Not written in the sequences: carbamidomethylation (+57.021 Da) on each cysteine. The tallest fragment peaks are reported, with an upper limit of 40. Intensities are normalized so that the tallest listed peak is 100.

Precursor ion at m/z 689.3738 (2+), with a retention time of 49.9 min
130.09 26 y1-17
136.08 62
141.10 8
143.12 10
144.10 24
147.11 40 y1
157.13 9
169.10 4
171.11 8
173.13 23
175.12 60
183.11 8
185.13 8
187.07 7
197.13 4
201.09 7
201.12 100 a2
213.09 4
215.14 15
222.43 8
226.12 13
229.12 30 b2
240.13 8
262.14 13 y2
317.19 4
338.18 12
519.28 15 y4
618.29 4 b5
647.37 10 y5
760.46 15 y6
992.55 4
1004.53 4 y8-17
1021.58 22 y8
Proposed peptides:
  DLQNFLKKEN(deam)K (confidence 99%)
PTMs: deamidation on N10
Chemical formula: C61H100N16O20
Precursor error: +2.2 ppm
Share of listed intensity explained: 47%
Bond coverage: 7 of 10
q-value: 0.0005
Taxon: Homo sapiens
Order taken from the database: D1-L2, N4-F5, K8-E9

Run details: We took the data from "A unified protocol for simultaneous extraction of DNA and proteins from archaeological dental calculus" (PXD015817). In terms of species, the sample is from Homo sapiens. The study tests a unified protocol that extracts DNA and proteins together from archaeological dental calculus, against standard DNA-only and protein-only (FASP) protocols. Calculus from several individuals of differing age and preservation was extracted with both protein protocols at two starting weights (2 mg and 10 mg) and analysed by LC-MS/MS. Recorded for this sample: material: archaeological dental calculus. Digest: trypsin. Which instrument? Q Exactive.